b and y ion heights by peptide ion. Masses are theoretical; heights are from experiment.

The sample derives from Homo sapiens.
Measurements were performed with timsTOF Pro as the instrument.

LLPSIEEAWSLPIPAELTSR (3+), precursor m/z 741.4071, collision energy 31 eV
262.15, 0.196 <y2>
363.20, 0.153 <y3>
387.21, 0.329 <y7++>
443.75, 0.174 <y8++>
476.28, 0.182 <y4>
492.28, 0.191 <y9++>
524.34, 0.143 <b5>
548.82, 0.211 <y10++>
605.33, 0.138 <y5>
653.39, 0.179 <b6>
676.36, 0.174 <y6>
685.38, 0.196 <y12++>
773.42, 1.000 <y7>
782.43, 0.196 <b7>
785.42, 0.085 <y14++>
853.47, 0.198 <b8>
886.50, 0.203 <y8>
906.48, 0.182 <y16++>
983.55, 0.545 <y9>
998.52, 0.189 <y18++>
1039.55, 0.099 <b9>
1096.64, 0.136 <y10>
1126.58, 0.201 <b10>
1183.67, 0.022 <y11>
1239.66, 0.107 <b11>

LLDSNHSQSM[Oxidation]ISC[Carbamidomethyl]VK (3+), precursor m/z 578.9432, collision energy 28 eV
340.67, 1.000 <b6++>
448.22, 0.923 <b8++>
493.24, 0.946 <y4>
653.80, 0.984 <y11++>
754.83, 0.516 <y13++>
811.37, 0.708 <y14++>
968.45, 0.685 <y8>
1055.49, 0.377 <y9>

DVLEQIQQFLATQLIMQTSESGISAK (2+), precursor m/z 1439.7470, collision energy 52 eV
475.29, 1.000 <y5>
562.32, 0.589 <y6>
585.29, 0.889 <b5>
698.37, 0.811 <b6>
1101.56, 0.100 <b9>
1138.54, 0.533 <y11>

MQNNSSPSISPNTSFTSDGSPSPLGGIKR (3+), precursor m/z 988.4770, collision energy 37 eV
374.15, 1.000 <b3>
488.19, 0.566 <b4>
530.34, 0.224 <y5>
534.81, 0.724 <y11++>
575.22, 0.467 <b5>
662.26, 0.474 <b6>
686.36, 0.460 <y14++>
924.56, 0.329 <y9>
959.43, 0.250 <b9>
1003.00, 0.290 <y20++>
1046.46, 0.303 <b10>
1059.54, 0.125 <y21++>
1068.62, 0.447 <y11>
1151.59, 0.941 <y23++>
1195.10, 0.651 <y24++>
1238.62, 0.309 <y25++>
1295.64, 0.447 <y26++>